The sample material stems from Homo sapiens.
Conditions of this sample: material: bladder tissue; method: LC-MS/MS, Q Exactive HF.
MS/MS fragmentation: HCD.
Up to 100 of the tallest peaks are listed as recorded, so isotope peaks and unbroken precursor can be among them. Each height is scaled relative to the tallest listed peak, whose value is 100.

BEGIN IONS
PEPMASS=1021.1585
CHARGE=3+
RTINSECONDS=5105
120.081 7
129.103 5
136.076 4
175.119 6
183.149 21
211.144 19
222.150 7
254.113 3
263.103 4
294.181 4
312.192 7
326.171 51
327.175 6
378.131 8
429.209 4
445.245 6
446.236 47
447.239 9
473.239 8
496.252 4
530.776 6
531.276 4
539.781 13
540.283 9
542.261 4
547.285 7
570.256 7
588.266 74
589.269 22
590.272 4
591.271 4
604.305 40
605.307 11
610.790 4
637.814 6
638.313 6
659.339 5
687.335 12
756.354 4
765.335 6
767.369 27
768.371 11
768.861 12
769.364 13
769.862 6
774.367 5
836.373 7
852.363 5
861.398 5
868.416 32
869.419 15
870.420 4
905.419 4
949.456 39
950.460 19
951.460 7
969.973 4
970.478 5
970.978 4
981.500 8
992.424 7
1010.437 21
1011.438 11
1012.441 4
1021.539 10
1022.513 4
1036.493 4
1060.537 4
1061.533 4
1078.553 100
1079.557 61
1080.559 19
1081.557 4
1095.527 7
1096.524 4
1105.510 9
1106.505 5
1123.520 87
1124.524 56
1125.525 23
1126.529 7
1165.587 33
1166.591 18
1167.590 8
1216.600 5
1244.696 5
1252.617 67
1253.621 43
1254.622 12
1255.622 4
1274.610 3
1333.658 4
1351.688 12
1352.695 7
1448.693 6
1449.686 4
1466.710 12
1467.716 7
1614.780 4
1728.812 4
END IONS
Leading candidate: SSPPQMHSSAIPLDFDVSSPLTYGTPSSR (0.99)
Monoisotopic mass: 3060.4499 Da | Matched intensity: 86% | Bond coverage: 19 of 28 | Source protein: DNA replication licensing factor MCM4 (MCM4, P33991) | Location: 70-98 | Species: Homo sapiens | Neutral mass: 3060.454 Da | Residues the ladder does not order: S1-H7, S9-A10, P26-S28
Fragment ions:
y10	1078.553
b11	1123.520
internal PLDFD	588.266
y12	1252.617
y10 iso1	1079.557
b11 iso1	1124.524
internal PLD	326.171
y4	446.236
y12 iso1	1253.621
y6	604.305
y11	1165.587
y8	868.416
y7	767.369
b11 iso2	1125.525
internal PLDFD iso1	589.269
b10	1010.437
internal IP-CO	183.149
internal IP	211.144
y10 iso2	1080.559
y11 iso1	1166.591
y8 iso1	869.419
y10++	539.781
y14	1466.710
y13	1351.688
y12 iso2	1254.622
internal PLDFDV	687.335
y7 iso1	768.371
y6 iso1	605.307
b10 iso1	1011.438
y4 iso1	447.239
b11-H2O	1105.510
y10++ iso1	540.283
y9	981.500
internal PLDF	473.239
y11 iso2	1167.590
internal DFD	378.131
y5	547.285
b11 iso3	1126.529
y13 iso1	1352.695
imm(F)	120.081
internal PLT	312.192
b10-H2O	992.424
y14 iso1	1467.716
a11	1095.527
y10-H2O++	530.776
internal PLD iso1	327.175
b7	765.335
b14	1448.693
y1	175.119
b11-H2O iso1	1106.505
y18++ iso1	970.478
b8	852.363
b12++	610.790
b10 iso2	1012.441
internal DF	263.103
y10 iso3	1081.557
internal PPQMH	591.271
b13	1333.658
y18++	969.973
y12 iso3	1255.622
internal PLDFD iso2	590.272
b14 iso1	1449.686
internal PLT-H2O	294.181
b17++	905.419
a11 iso1	1096.524
y10-NH3	1061.533
y18++ iso2	970.978
imm(Y)	136.076
y16	1728.812
y4-NH3	429.209
y10-H2O++ iso1	531.276
y8 iso2	870.420
y10-H2O	1060.537
b3-H2O	254.113
y24-NH3++	1274.610